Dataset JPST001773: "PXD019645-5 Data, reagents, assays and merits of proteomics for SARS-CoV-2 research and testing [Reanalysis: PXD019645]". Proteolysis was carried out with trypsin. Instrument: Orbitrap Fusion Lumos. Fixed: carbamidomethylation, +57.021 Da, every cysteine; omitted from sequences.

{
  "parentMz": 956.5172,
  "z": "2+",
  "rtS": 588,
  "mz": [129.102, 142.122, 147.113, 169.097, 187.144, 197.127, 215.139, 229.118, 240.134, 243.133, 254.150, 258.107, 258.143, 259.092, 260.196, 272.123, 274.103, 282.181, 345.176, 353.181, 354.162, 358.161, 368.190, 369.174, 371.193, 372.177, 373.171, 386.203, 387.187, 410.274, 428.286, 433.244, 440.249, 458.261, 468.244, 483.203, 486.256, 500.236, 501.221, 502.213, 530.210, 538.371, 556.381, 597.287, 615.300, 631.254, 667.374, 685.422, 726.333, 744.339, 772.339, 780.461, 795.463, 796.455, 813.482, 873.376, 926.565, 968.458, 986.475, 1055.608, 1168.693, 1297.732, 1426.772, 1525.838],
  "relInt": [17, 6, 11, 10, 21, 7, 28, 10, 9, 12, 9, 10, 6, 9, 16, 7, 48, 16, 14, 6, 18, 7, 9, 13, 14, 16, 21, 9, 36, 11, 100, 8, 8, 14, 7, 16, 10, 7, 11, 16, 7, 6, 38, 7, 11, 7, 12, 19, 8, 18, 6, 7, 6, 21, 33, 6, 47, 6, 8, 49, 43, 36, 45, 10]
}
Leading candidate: LTGDVEELEIQEKPALK - 99%
Modifications: none
Monoisotopic mass: 1911.0201 Da
Error: -0.1 ppm
Share of listed intensity explained: 87%
Backbone bonds with an ion: 13 of 16
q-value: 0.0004
Order not shown by the fragments: L1-T2, G3-D4, P14-A15
Fragment annotation:
y1 147.113
y2 260.196
y4 428.286
y5 556.381
y6 685.422
y7 813.482
y8 926.565
y9 1055.608
y10 1168.693
y11 1297.732
y12 1426.772
y13 1525.838
b2 215.139
b4 387.187
b5 486.256
b6 615.300
b7 744.339
b9 986.475
y1-H2O 129.102
y4-H2O 410.274
y7-H2O 795.463
y7-NH3 796.455
b2-H2O 197.127
b3-H2O 254.150
b4-H2O 369.174
b5-H2O 468.244
b6-H2O 597.287
b7-H2O 726.333
b9-H2O 968.458
a2 187.144
a5 458.261
internal-PA 169.097
internal-VE 229.118
internal-EK-H2O 240.134
internal-EL 243.133
internal-QE 258.107
internal-EK 258.143
internal-EE 259.092
internal-GDV 272.123
internal-TGD 274.103
internal-PAL 282.181
internal-EIQ-H2O 353.181
internal-VEE 358.161
internal-QEK-H2O 368.190
internal-EIQ 371.193
internal-EEL 372.177
internal-TGDV 373.171
internal-QEK 386.203
internal-EIQE 500.236
internal-EELE 501.221